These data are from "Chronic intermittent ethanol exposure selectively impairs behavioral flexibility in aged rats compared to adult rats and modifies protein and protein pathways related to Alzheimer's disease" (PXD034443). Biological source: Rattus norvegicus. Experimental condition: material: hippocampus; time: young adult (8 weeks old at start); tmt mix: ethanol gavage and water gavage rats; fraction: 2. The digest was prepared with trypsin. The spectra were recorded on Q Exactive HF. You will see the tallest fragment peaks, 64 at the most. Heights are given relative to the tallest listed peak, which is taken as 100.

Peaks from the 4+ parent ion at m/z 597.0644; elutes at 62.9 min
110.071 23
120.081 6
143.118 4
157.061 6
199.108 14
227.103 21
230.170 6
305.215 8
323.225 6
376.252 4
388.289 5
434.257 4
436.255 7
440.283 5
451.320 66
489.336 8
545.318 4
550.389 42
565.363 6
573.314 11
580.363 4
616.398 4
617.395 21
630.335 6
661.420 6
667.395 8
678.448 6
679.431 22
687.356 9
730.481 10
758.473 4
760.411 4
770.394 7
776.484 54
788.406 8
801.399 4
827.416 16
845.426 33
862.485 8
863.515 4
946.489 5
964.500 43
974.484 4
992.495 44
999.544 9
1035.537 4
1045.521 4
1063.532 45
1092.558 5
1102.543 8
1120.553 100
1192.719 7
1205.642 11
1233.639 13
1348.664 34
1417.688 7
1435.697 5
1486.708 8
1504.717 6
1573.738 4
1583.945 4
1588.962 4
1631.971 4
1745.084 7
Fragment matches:
mz,ion
451.320,y1+ +K(tmtpro)
550.389,y2+ +V
679.431,y3+ +E
776.484,y4+ +P
863.515,y5+ +S
436.255,b1+ +(tmtpro)-M
573.314,b2+ +H
630.335,b3+ +G
687.356,b4+ +G
788.406,b5+ +T
845.426,b6+ +G
992.495,b7+ +F
1063.532,b8+ +A
1120.553,b9+ +G
1233.639,b10+ +I
1348.664,b11+ +D
1435.697,b12+ +S
661.420,y3-H2O+
758.473,y4-H2O+
770.394,b5-H2O+
827.416,b6-H2O+
974.484,b7-H2O+
1045.521,b8-H2O+
1102.543,b9-H2O+
1417.688,b12-H2O+
1504.717,b13-H2O+
545.318,a2+
760.411,a5+
964.500,a7+
1035.537,a8+
1092.558,a9+
1205.642,a10+
199.108,internal PE-CO
227.103,internal PE
110.071,H immonium
120.081,F immonium
305.215,cleaved tag
Possible sequences:
1. (tmtpro)-MHGGTGFAGIDSSSPEVK(tmtpro) - secure
Modified residues: a TMTpro tag on the N-terminus and a TMTpro tag on K18
Calculated monoisotopic mass: 2384.2291 Da
Mass error: -0.3 ppm
Matched intensity: 81%
Cleavages seen: 17 of 17
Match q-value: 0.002
Protein's organism: Rattus norvegicus